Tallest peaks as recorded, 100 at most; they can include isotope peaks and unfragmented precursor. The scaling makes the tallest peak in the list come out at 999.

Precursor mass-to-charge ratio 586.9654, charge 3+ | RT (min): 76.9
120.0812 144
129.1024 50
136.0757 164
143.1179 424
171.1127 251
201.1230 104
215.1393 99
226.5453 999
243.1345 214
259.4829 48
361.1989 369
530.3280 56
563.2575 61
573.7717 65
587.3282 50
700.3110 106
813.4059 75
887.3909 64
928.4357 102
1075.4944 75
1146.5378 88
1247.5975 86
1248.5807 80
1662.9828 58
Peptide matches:
1) AVLEVTAFDLHSDWR [99%]
Chemical formula: C80H119N21O24
Theoretical neutral mass: 1757.8737 Da
Precursor mass error: +0.4 ppm
Cleavages seen: 9 of 14
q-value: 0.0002
Neutral mass: 1757.874 Da
Stretches of unproven order: A1-V2, L3-V5, S12-D13, W14-R15
Peak annotations:
ion	m/z
y2	361.1989
y4	563.2575
y5	700.3110
y6	813.4059
y7	928.4357
y8	1075.4944
y9	1146.5378
y9(2+)	573.7717
y10	1247.5975
b2	171.1127
a2	143.1179
internal-VT	201.1230
internal-LE-CO	215.1393
internal-LE	243.1345
immonium F	120.0812

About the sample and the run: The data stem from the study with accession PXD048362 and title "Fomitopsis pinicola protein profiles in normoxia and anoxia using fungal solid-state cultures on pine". Sample source (organism): Fomitopsis pinicola. The protein sample was treated with trypsin for digestion. The instrument in this experiment was Orbitrap Exploris 480.